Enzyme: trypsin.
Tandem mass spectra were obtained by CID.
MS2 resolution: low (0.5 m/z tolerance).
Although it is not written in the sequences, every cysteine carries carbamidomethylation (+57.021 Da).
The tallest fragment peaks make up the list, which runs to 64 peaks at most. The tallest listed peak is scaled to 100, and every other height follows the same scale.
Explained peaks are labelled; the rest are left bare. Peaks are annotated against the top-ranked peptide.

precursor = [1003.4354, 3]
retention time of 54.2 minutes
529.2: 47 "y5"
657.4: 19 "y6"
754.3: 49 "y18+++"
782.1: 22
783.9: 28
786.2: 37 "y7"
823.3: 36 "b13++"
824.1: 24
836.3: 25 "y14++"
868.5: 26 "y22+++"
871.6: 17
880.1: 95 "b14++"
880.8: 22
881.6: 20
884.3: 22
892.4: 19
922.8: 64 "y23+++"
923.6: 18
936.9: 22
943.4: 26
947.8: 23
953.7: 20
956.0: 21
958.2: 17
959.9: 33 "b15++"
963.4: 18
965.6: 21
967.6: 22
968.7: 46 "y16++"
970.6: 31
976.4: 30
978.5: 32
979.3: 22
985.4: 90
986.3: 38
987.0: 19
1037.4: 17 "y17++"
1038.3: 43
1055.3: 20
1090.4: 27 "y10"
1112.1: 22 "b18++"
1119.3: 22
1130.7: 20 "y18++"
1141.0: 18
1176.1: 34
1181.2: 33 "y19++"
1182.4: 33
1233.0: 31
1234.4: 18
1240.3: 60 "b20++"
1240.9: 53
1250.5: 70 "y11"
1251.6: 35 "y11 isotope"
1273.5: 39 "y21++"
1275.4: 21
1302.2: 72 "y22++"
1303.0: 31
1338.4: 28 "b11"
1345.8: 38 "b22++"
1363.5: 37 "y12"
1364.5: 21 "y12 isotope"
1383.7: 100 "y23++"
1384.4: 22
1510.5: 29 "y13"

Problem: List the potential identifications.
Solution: LEYGGQTWHEHCFLCSGCEQPLGSR (high)

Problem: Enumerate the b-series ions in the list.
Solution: b11, b13, b14, b15, b18, b20 and b22.

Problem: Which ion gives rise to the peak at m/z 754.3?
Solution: The m/z 754.3 peak is y18+++, meaning the last 18 residues (WHEHCFLCSGCEQPLGSR), charge 3+.